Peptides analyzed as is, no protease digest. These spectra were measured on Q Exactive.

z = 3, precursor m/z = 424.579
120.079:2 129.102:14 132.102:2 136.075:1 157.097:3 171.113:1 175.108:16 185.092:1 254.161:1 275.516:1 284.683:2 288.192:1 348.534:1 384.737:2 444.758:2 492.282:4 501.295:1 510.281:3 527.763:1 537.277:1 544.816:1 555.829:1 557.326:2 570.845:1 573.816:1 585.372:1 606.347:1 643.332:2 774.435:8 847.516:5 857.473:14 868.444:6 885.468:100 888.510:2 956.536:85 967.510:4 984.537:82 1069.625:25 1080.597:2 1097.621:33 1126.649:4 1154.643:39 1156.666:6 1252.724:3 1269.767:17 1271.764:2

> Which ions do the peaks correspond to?
175.108 y_2 +GV | 288.192 y_3 +L | 254.161 b_2 +RP | 885.468 b_7 | 984.537 b_8 +V | 1097.621 b_9 +L | 1154.643 b_10 +G | 157.097 y_2-H2O | 643.332 b_5-NH3 | 868.444 b_7-NH3 | 967.510 b_8-NH3 | 1080.597 b_9-NH3 | 857.473 a_7 | 956.536 a_8 | 1069.625 a_9 | 1126.649 a_10 | 171.113 internal LG | 185.092 internal SP | 136.075 imm Y

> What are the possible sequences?
RPRYSPQVLGV
Confidence: 0.99
Competing matches: none found

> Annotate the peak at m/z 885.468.
m/z: 885.468 | Ion: b_7 | Description: the first 7 residues (RPRYSPQ), charge 1+